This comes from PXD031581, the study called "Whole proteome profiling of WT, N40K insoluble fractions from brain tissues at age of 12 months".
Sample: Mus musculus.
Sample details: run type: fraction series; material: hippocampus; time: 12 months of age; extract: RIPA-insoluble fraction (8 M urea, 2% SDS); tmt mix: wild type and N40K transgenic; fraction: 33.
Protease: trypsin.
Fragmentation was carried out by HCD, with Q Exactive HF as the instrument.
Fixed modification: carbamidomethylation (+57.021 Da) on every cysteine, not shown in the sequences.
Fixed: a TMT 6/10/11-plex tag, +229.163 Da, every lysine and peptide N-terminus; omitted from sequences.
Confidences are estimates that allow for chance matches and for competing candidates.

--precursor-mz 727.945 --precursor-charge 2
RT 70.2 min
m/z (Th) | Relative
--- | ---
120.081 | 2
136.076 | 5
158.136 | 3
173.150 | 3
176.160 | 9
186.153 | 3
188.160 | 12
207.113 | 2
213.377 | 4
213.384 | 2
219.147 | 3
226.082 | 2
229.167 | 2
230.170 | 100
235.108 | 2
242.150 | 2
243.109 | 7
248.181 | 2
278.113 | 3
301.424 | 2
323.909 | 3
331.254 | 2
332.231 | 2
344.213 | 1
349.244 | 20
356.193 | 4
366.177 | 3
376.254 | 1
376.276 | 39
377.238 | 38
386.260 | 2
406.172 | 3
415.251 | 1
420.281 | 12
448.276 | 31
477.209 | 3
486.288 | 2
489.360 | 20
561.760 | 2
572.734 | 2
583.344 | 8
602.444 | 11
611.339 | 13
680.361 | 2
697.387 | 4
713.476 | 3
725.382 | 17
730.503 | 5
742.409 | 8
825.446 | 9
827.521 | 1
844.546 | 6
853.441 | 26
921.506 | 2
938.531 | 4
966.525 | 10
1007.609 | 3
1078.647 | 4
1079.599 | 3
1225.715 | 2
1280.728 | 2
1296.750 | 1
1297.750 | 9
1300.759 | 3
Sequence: FAYNQLIK
Chance of being right: 0.99
Mods: only the fixed ones; Molecular formula: C64[13C]8H113N13[15N]2O16; Backbone bonds with an ion: 7 of 7; Protein: Collagen alpha-2(VI) chain (Col6a2, Q02788); Location: 724-731; Protein's organism: Mus musculus; Measured neutral mass: 1453.875 Da; Stretches of unproven order: none
Explained peaks: {"y1": 376.276, "y2": 489.360, "y3": 602.444, "y4": 730.503, "y5": 844.546, "y6": 1007.609, "y7": 1078.647, "b1": 377.238, "b2": 448.276, "b3": 611.339, "b4": 725.382, "b5": 853.441, "b6": 966.525, "b7": 1079.599, "y4-NH3": 713.476, "y5-NH3": 827.521, "a1": 349.244, "a2": 420.281, "a3": 583.344, "a4": 697.387, "a5": 825.446, "a6": 938.531, "int(AY-CO)": 207.113, "int(AY)": 235.108, "int(QL)": 242.150, "int(NQ)": 243.109, "int(YN)": 278.113, "int(NQL)": 356.193, "int(YNQ)": 406.172, "int(AYNQ)": 477.209, "immonium F": 120.081, "immonium Y": 136.076, "intact tag": 230.170}